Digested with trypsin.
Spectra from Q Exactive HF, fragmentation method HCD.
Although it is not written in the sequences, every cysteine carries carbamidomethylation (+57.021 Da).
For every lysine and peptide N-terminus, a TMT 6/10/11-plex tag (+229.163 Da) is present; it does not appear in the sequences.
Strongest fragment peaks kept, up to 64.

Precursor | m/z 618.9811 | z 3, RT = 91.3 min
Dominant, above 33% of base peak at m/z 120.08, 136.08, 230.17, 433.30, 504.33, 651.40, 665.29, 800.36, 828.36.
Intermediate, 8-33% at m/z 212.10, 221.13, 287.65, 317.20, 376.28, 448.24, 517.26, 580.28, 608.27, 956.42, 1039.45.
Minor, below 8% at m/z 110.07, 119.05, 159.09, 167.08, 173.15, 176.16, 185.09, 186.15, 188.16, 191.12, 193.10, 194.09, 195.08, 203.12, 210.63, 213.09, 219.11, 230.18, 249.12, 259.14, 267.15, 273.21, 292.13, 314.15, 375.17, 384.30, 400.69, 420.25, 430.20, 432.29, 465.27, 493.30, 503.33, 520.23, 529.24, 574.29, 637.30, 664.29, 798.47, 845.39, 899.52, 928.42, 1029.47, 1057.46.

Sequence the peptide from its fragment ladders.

The uncharged mass of the precursor at m/z 618.9811 (3+) is 1853.921 Da.

y-ion series, C-terminus onward, starting at 19.018 (water plus a proton):
y1 376.28: +357.26 = K(+229.16)
y2 433.30: +57.02 = G
y3 504.33: +71.03 = A
y4 651.40: +147.07 = F
y5 798.47: +147.07 = F
y6 899.52: +101.05 = T
Last y -> MH+ (whole peptide): 955.41 = an unread stretch

b ladder from the N-terminus, baseline proton = 1.007:
b1 317.20: +316.19 = S with the terminal +229.16
b2 448.24: +131.04 = M
b3 608.27: +160.03 = C(+57.02)
b4 665.29: +57.02 = G
b5 828.36: +163.07 = Y
b6 956.42: +128.06 = Q
b7 1057.46: +101.04 = T

The matched peptide is SMCGYQTFFAGK, calculated mass 1853.921 Da.

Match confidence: 0.99
Ion assignments:
120.08  Imm-F
136.08  Imm-Y
191.12  int FA-28
219.11  int FA
221.13  int TF-28
230.17  intact tag
249.12  int TF
292.13  int YQ
317.20  b1
376.28  y1
420.25  a2
433.30  y2
448.24  b2
504.33  y3
580.28  a3
608.27  b3
637.30  a4
651.40  y4
665.29  b4
798.47  y5
800.36  a5
828.36  b5
899.52  y6
928.42  a6
956.42  b6
1029.47  a7
1039.45  b7-18
1057.46  b7